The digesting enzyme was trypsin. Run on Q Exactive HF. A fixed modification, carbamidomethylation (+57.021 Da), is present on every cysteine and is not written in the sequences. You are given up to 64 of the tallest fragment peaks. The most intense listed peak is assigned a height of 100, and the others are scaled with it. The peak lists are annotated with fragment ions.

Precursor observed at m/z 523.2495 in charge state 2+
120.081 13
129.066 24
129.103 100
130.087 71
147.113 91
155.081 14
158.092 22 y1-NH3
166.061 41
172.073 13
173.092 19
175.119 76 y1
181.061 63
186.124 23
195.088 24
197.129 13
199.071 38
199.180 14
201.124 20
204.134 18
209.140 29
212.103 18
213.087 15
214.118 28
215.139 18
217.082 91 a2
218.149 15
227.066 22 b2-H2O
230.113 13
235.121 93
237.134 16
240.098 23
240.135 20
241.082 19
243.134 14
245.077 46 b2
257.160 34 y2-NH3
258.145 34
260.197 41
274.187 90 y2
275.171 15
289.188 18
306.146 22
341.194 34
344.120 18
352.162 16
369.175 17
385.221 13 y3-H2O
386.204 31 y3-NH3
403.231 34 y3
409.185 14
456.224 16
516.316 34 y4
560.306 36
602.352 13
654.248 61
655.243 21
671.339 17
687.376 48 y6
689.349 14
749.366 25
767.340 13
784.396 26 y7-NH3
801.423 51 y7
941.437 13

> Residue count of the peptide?
9 residues in total.

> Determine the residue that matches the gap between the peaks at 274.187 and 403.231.
The residue matching the gap of 129.044 is glutamate (E), residue mass 129.043.

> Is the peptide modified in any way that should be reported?
No, there is none to report.

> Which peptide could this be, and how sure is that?
DENGNLEVR
Estimated confidence: 0.99

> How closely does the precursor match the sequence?
theoretical_mz=523.2491; error=+0.8 ppm.